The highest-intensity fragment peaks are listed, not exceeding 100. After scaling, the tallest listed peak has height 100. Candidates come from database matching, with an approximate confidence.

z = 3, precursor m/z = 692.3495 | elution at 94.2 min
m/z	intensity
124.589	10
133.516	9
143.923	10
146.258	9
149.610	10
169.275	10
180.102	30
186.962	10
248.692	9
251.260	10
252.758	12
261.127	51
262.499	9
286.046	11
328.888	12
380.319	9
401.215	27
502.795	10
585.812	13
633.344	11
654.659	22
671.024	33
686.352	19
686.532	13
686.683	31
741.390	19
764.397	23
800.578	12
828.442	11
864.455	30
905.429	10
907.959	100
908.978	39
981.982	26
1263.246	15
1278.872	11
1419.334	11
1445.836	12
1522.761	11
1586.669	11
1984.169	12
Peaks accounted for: 261.127 is b2+, 401.215 is y3+, 585.812 is y11++, 654.659 is y17+++, 686.352 is prec-H2O+++, 686.683 is prec-NH3+++, 741.390 is y6+, 764.397 is y13++, 864.455 is y15++, 905.429 is b7+, 907.959 is y16++
Peptide candidates:
1. IM[+15.9949]SSIEK[+100.0160]AASLSPKDPER (prob. 0.90)
Calculated monoisotopic mass: 2074.0252 Da
Error: +0.7 ppm
Share of listed intensity explained: 46%
Precursor neutral mass: 2074.027 Da
Residues whose order the peaks leave open: S4-I5, E6-K7, A8-S12, P13-D15, P16-R18

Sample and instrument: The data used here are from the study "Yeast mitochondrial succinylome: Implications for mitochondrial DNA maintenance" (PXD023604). Taxonomy: Saccharomyces cerevisiae. Experimental condition: material: mitochondria (mitoplasts); genotype: wild type; extract: anti-succinyllysine enrichment. Enzymatic digestion was performed using trypsin. Instrument and fragmentation method: LTQ Orbitrap Elite, HCD.